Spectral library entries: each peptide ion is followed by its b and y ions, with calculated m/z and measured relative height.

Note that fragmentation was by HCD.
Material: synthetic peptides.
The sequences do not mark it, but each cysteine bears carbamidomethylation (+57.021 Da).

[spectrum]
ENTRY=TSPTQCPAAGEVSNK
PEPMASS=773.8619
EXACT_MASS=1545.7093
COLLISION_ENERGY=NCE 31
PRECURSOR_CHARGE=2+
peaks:
147.113 (25)[y_1]  189.087 (36)[b_2]
261.156 (52)[y_2]  286.140 (14)[b_3]
348.188 (130)[y_3]  387.187 (14)[b_4]
436.727 (36)[y_9²⁺]  447.256 (82)[y_4]
515.246 (18)[b_5]  516.743 (37)[y_10²⁺]
576.299 (22)[y_5]  580.772 (48)[y_11²⁺]
631.296 (28)[y_12²⁺]  633.320 (140)[y_6]
675.277 (39)[b_6]  679.822 (999)[y_13²⁺]
704.357 (98)[y_7]  723.338 (60)[y_14²⁺]
772.329 (9)[b_7]  775.394 (45)[y_8]
843.367 (4)[b_8]  872.447 (769)[y_9]
914.404 (12)[b_9]  1032.478 (373)[y_10]
1100.468 (4)[b_11]  1160.536 (77)[y_11]
1261.584 (90)[y_12]  1358.637 (53)[y_13]

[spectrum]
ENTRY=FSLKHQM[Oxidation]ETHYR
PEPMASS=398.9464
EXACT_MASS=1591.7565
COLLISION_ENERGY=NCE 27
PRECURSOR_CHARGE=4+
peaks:
175.119 (51)[y_1]  235.108 (61)[b_2]
238.124 (67)[y_3²⁺]  288.648 (115)[y_4²⁺]
307.176 (6)[b_5²⁺]  338.182 (147)[y_2]
353.169 (12)[y_5²⁺]  373.166 (71)[y_8³⁺]
415.865 (152)[y_9³⁺]  419.201 (3)[b_10³⁺]
426.687 (29)[y_6²⁺]  444.723 (8)[b_7²⁺]
453.559 (275)[y_10³⁺]  475.241 (141)[y_3]
482.570 (999)[y_11³⁺]  490.716 (60)[y_7²⁺]
509.245 (18)[b_8²⁺]  559.246 (362)[y_8²⁺]
576.289 (90)[y_4]  623.293 (225)[y_9²⁺]
679.835 (14)[y_10²⁺]  705.331 (56)[y_5]
852.367 (24)[y_6]  980.425 (18)[y_7]

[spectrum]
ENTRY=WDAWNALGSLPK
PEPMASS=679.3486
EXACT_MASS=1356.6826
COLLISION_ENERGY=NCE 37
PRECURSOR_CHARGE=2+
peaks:
147.113 (123)[y_1]  244.166 (999)[y_2]
302.114 (528)[b_2]  357.250 (128)[y_3]
373.151 (288)[b_3]  444.282 (63)[y_4]
493.277 (29)[y_9²⁺]  501.303 (273)[y_5]
559.230 (32)[b_4]  614.387 (178)[y_6]
673.273 (12)[b_5]  685.424 (149)[y_7]
744.310 (11)[b_6]  799.467 (221)[y_8]
857.394 (5)[b_7]  985.547 (79)[y_9]
1056.584 (70)[y_10]  1171.611 (49)[y_11]

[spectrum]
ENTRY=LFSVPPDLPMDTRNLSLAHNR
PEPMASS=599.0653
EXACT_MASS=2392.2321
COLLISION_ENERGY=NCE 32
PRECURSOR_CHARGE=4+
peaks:
175.119 (33)[y_1]  261.160 (147)[b_2]
289.162 (10)[y_2]  305.675 (7)[y_5²⁺]
348.192 (95)[b_3]  349.191 (19)[y_6²⁺]
394.555 (39)[y_10³⁺]  426.221 (21)[y_3]
447.260 (9)[b_4]  497.258 (27)[y_4]
508.928 (62)[y_13³⁺]  546.623 (12)[y_14³⁺]
591.329 (456)[y_10²⁺]  610.342 (13)[y_5]
617.316 (116)[y_16³⁺]  648.842 (28)[y_11²⁺]
649.667 (999)[y_17³⁺]  697.374 (18)[y_6]
714.362 (44)[y_12²⁺]  740.381 (12)[b_20³⁺]
756.393 (15)[b_7]  762.889 (340)[y_13²⁺]
819.431 (102)[y_14²⁺]  876.944 (63)[y_15²⁺]
924.501 (11)[y_8]  925.471 (209)[y_16²⁺]
973.997 (54)[y_17²⁺]

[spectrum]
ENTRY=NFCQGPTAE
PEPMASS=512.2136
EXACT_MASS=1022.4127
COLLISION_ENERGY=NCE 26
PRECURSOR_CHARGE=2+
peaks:
148.060 (595)[y_1]  262.119 (999)[b_2]
422.149 (325)[b_3]  474.219 (163)[y_5]
762.309 (280)[y_7]

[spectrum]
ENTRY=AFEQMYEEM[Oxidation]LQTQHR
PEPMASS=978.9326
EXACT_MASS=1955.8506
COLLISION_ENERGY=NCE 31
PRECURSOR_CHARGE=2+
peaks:
175.119 (744)[y_1]  219.113 (969)[b_2]
312.178 (752)[y_2]  348.155 (649)[b_3]
440.236 (556)[y_3]  476.214 (594)[b_4]
541.284 (999)[y_4]  607.254 (342)[b_5]
669.343 (782)[y_5]  741.329 (202)[y_11²⁺]
770.318 (159)[b_6]  782.427 (713)[y_6]
869.880 (133)[y_13²⁺]  929.462 (588)[y_7]
1058.505 (832)[y_8]  1187.547 (966)[y_9]
1350.611 (977)[y_10]  1481.651 (195)[y_11]

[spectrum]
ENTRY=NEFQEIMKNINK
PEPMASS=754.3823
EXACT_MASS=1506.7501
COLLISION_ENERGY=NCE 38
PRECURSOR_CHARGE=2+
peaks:
147.113 (222)[y_1]  244.093 (999)[b_2]
261.156 (542)[y_2]  374.240 (146)[y_3]
391.161 (438)[b_3]  488.283 (370)[y_4]
519.220 (69)[b_4]  616.378 (219)[y_5]
632.840 (24)[y_10²⁺]  648.262 (141)[b_5]
697.361 (17)[y_11²⁺]  747.418 (334)[y_6]
761.346 (49)[b_6]  860.502 (188)[y_7]
989.545 (210)[y_8]  1020.482 (22)[b_8]
1117.603 (77)[y_9]  1134.525 (54)[b_9]
1247.609 (29)[b_10]  1264.672 (82)[y_10]

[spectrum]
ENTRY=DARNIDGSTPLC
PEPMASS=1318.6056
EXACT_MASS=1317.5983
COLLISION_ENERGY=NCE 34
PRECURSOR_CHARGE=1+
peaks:
179.048 (30)[y_1]  187.071 (10)[b_2]
292.133 (21)[y_2]  343.172 (72)[b_3]
389.185 (174)[y_3]  457.215 (49)[b_4]
490.233 (46)[y_4]  570.299 (163)[b_5]
685.326 (999)[b_6]  742.348 (19)[b_7]
749.313 (9)[y_7]  829.380 (19)[b_8]
930.428 (39)[b_9]  1132.542 (10)[y_10]
1140.564 (38)[b_11]  1203.579 (213)[y_11]

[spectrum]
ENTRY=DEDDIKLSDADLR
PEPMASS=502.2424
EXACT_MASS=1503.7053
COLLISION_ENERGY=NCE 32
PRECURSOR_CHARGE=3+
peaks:
175.119 (90)[y_1]  237.637 (10)[y_4²⁺]
245.077 (314)[b_2]  288.203 (999)[y_2]
295.151 (2)[y_5²⁺]  338.667 (6)[y_6²⁺]
360.104 (56)[b_3]  403.230 (115)[y_3]
459.256 (254)[y_8²⁺]  474.267 (210)[y_4]
475.131 (77)[b_4]  515.798 (140)[y_9²⁺]
573.312 (66)[y_10²⁺]  588.215 (17)[b_5]
589.294 (168)[y_5]  630.825 (223)[y_11²⁺]
676.326 (461)[y_6]  695.346 (15)[y_12²⁺]
716.310 (3)[b_6]  789.410 (446)[y_7]
829.394 (12)[b_7]  917.505 (109)[y_8]
1030.589 (5)[y_9]  1102.490 (3)[b_10]

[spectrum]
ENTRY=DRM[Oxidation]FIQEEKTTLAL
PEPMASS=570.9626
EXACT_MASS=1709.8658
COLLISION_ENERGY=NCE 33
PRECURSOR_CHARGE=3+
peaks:
132.102 (999)[y_1]  203.139 (320)[y_2]
210.089 (12)[b_3²⁺]  272.135 (31)[b_2]
283.623 (13)[b_4²⁺]  340.165 (17)[b_5²⁺]
404.195 (20)[b_6²⁺]  419.171 (77)[b_3]
468.716 (11)[b_7²⁺]  566.239 (222)[b_4]
573.324 (24)[y_10²⁺]  597.285 (14)[b_9²⁺]
646.413 (16)[y_6]  647.808 (50)[b_10²⁺]
679.323 (235)[b_5]  698.332 (65)[b_11²⁺]
754.874 (22)[b_12²⁺]  775.456 (18)[y_7]
790.393 (16)[b_13²⁺]  807.382 (99)[b_6]
904.499 (18)[y_8]  936.424 (63)[b_7]
1065.467 (85)[b_8]  1193.562 (19)[b_9]